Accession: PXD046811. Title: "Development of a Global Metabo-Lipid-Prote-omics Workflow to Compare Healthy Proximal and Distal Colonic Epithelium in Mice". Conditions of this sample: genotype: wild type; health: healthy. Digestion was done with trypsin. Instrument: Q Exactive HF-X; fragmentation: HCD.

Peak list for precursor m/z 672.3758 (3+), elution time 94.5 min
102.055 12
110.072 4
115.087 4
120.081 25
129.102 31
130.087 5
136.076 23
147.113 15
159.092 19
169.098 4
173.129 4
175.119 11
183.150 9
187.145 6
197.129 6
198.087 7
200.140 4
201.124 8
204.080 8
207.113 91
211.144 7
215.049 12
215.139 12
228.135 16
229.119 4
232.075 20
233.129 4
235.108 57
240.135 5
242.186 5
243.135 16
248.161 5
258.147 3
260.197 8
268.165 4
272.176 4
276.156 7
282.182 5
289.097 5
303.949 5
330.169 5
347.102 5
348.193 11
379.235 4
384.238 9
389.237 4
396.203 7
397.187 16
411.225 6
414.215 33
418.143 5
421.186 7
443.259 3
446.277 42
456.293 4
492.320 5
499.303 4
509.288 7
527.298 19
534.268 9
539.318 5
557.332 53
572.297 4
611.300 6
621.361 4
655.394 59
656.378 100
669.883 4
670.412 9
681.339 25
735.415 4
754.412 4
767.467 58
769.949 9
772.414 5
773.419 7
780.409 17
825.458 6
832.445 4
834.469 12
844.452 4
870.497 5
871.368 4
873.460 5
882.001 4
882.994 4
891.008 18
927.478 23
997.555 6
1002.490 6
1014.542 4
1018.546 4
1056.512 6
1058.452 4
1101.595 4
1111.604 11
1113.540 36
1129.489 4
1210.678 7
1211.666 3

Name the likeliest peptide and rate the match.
{"SFLESLKVNTEPLPAIEK": "confident, 99%"}

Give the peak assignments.
147.113 (y1); 276.156 (y2); 389.237 (y3); 557.332 (y5); 670.412 (y6); 767.467 (y7); 384.238 (y7²⁺); 997.555 (y9); 1111.604 (y10); 1210.678 (y11); 669.883 (y12²⁺); 769.949 (y14²⁺); 834.469 (y15²⁺); 891.008 (y16²⁺); 235.108 (b2); 348.193 (b3); 1018.546 (b9); 870.497 (b16²⁺); 129.102 (y1-H2O); 130.087 (y1-NH3); 258.147 (y2-H2O); 443.259 (y4-NH3); 539.318 (y5-H2O); 825.458 (y15-H2O²⁺); 882.001 (y16-H2O²⁺); 1101.595 (b10-H2O); 207.113 (a2); 282.182 (internal LPA); 330.169 (internal LES); 379.235 (internal PLPA); 411.225 (internal PAIE); 492.320 (internal PLPAI); 621.361 (internal PLPAIE); 102.055 (immonium E); 120.081 (immonium F)

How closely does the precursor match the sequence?
A theoretical m/z of 672.3735 puts the error at +3.4 ppm.